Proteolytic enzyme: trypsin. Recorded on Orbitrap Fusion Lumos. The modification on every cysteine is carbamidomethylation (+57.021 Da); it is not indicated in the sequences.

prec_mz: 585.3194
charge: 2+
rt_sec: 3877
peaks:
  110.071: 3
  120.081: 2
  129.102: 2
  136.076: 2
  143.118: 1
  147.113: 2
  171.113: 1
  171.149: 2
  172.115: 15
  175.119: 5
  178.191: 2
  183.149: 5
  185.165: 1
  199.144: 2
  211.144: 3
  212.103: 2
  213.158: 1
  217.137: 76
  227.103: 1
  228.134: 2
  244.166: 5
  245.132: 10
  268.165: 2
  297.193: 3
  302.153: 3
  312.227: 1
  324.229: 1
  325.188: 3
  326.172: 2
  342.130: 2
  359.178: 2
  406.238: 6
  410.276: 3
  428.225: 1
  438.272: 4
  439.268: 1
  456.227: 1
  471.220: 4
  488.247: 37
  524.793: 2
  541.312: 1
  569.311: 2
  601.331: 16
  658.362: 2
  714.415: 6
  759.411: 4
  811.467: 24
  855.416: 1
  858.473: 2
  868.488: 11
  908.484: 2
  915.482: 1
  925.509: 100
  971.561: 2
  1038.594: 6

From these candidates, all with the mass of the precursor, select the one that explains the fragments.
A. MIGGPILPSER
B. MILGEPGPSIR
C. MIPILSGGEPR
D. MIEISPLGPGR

Option A: MIGGPILPSER.

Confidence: 0.99
Interpreted peaks:
y1	175.12
y4	488.25
y5	601.33
y6	714.42
y7	811.47
y7²⁺	406.24
y8	868.49
y9	925.51
y10	1038.59
b2	245.13
b3	302.15
b4	359.18
b5	456.23
b6	569.31
y4-NH3	471.22
y9-NH3	908.48
a2	217.14
int(IG-CO)	143.12
int(IG)	171.11
int(PI-CO)	183.15
int(PI)	211.14
int(GGP)	212.10
int(IGG)	228.13
int(GPI)	268.17
int(PIL)	324.23
int(IGGP)	325.19